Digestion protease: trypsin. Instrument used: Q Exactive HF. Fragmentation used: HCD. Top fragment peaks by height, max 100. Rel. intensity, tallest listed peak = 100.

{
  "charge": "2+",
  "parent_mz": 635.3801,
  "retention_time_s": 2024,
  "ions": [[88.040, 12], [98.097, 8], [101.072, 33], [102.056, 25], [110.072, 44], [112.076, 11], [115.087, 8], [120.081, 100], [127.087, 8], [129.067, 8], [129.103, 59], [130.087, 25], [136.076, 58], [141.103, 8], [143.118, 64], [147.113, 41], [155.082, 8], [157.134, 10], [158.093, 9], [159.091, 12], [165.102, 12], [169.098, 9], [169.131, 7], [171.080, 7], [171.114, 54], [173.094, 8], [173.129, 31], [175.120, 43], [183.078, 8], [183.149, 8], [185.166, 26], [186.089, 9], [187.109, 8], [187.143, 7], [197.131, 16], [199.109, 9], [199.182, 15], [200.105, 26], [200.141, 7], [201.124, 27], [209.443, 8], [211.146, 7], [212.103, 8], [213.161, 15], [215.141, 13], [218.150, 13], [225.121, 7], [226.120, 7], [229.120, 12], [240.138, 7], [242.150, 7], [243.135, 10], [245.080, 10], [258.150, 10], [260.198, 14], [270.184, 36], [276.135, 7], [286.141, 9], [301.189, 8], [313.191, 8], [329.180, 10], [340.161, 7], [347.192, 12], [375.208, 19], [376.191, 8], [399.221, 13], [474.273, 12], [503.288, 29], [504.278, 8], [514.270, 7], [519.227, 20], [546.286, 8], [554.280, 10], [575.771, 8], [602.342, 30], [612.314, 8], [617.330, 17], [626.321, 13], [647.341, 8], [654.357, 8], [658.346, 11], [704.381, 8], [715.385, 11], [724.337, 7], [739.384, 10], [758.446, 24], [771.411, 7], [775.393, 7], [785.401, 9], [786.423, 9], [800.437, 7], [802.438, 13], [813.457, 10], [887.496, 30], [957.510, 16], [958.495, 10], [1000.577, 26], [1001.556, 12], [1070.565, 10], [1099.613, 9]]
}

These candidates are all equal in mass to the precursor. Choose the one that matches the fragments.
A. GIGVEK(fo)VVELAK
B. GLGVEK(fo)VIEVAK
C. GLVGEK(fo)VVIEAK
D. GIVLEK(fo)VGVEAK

Answer: D
How many b and y ions match? 3 for A, 3 for B, 6 for C and 10 for D.

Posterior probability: 90%
Interpreted peaks: y1 +K = 147.113, y2 +A = 218.150, y3 +E = 347.192, y5 +GV = 503.288, y6 +V = 602.342, y7 +K(fo) = 758.446, y8 +E = 887.496, y9 +L = 1000.577, b2 +GI = 171.114, b3 +V = 270.184, y1-18 = 129.103, y1-17 = 130.087, y2-18 = 200.141, y2-17 = 201.124, y3-18 = 329.180, a2 = 143.118, internal GVE = 286.141, internal K(fo)VG = 313.191, imm(E) = 102.056